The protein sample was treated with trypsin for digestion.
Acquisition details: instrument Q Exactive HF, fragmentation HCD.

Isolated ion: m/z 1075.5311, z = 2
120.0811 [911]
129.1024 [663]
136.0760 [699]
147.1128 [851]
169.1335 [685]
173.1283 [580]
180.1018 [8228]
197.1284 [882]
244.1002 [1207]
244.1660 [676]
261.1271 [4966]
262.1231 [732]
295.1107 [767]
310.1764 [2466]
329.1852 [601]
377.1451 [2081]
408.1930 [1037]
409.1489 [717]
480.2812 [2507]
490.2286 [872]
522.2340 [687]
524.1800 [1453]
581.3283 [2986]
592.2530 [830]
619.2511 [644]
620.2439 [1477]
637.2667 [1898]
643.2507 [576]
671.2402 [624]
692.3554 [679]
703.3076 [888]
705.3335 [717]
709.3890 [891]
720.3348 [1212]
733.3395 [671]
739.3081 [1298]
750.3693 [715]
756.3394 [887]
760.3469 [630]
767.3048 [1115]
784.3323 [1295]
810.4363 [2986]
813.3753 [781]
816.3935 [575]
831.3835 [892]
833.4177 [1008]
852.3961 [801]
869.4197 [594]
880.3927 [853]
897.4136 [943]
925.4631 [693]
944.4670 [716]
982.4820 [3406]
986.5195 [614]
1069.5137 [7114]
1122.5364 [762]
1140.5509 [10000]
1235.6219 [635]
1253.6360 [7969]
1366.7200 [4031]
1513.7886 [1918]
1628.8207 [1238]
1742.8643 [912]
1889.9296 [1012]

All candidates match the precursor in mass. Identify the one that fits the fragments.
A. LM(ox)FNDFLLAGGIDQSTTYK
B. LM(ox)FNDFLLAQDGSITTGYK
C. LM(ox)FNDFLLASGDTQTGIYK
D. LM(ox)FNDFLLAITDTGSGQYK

Answer: C
b and y ions matched to peaks: 16 for A, 16 for B, 22 for C and 16 for D.

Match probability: 99%
Matched peaks: 147.1128 is y1, 310.1764 is y2, 480.2812 is y4, 581.3283 is y5, 709.3890 is y6, 810.4363 is y7, 925.4631 is y8, 982.4820 is y9, 1069.5137 is y10, 1140.5509 is y11, 1253.6360 is y12, 1366.7200 is y13, 1513.7886 is y14, 1628.8207 is y15, 1742.8643 is y16, 1889.9296 is y17, 261.1271 is b2, 408.1930 is b3, 522.2340 is b4, 637.2667 is b5, 784.3323 is b6, 897.4136 is b7, 129.1024 is y1-18, 692.3554 is y6-17, 1122.5364 is y11-18, 1235.6219 is y12-18, 197.1284 is b2-64, 619.2511 is b5-18, 620.2439 is b5-17, 720.3348 is b6-64, 767.3048 is b6-17, 833.4177 is b7-64, 880.3927 is b7-17, 756.3394 is a6, 869.4197 is a7, 295.1107 is internal M(ox)F, 377.1451 is internal FND, 490.2286 is internal NDFL, 524.1800 is internal M(ox)FND, 120.0811 is imm(F), 136.0760 is imm(Y)